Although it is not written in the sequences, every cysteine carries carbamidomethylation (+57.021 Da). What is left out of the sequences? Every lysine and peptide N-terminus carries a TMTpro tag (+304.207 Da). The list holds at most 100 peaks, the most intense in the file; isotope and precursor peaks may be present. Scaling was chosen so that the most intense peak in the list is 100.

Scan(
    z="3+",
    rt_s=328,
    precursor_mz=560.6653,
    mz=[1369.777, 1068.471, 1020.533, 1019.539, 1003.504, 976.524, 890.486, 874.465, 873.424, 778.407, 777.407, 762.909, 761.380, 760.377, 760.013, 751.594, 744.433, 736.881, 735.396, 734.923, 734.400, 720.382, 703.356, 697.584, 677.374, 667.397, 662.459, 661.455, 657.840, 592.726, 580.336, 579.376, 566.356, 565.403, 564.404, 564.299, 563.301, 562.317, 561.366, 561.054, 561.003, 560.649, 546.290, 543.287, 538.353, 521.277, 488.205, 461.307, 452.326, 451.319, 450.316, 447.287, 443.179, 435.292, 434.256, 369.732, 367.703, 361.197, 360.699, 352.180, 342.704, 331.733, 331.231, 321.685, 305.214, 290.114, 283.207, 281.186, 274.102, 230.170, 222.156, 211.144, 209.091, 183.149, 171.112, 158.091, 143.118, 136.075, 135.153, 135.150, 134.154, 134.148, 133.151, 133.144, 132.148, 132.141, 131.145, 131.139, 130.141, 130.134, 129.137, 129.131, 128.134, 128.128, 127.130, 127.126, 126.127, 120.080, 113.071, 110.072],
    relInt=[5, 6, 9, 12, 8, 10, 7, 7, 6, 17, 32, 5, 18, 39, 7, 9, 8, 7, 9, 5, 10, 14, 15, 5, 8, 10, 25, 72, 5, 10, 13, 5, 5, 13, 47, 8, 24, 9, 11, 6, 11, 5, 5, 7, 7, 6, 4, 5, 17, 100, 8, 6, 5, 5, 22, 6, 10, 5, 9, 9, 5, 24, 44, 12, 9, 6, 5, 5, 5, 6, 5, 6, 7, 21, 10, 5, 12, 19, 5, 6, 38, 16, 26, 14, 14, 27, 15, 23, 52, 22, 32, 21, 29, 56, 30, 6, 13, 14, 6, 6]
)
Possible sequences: {"EER[Deamidated]GLEPLK": "fairly high, 90%"}
Intensity explained: 73% | Bond coverage: 8 of 8 | Protein match: Glutamate--cysteine ligase catalytic subunit (GCLC, P48506) | Stretches of unproven order: none
Fragment assignments:
451.319,y1
661.455,y3
128.128,reporter ion
130.141,reporter ion
564.404,y2
331.231,y3++
760.377,b4-NH3
134.154,reporter ion
129.137,reporter ion
777.407,b4
127.130,reporter ion
128.134,reporter ion
132.141,reporter ion
133.151,reporter ion
662.459,y3 isotope
331.733,y3++ isotope
563.301,b2
131.139,reporter ion
434.256,b1
130.134,reporter ion
183.149,int. PL-CO
129.131,reporter ion
761.380,b4-NH3 isotope
778.407,b4 isotope
452.326,y1 isotope
134.148,reporter ion
131.145,reporter ion
703.356,b3-NH3
132.148,reporter ion
133.144,reporter ion
720.382,b3
565.403,y2 isotope
126.127,reporter ion
1019.539,b6
143.118,int. GL-CO
171.112,int. GL
305.214,intact tag
360.699,b3++
352.180,b3-NH3++
564.299,b2 isotope
890.486,b5
127.126,reporter ion
211.144,int. PL
135.150,reporter ion
361.197,b3++ isotope
135.153,reporter ion

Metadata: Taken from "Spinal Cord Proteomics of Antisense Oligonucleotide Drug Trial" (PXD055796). The analysed material came from Homo sapiens. Experimental condition: run type: fraction series; material: spinal cord tissue; extract: high-pH reversed-phase peptide fraction; fraction: 55. Enzyme used for proteolysis: trypsin. MS instrument: Orbitrap Astral | fragmentation: HCD.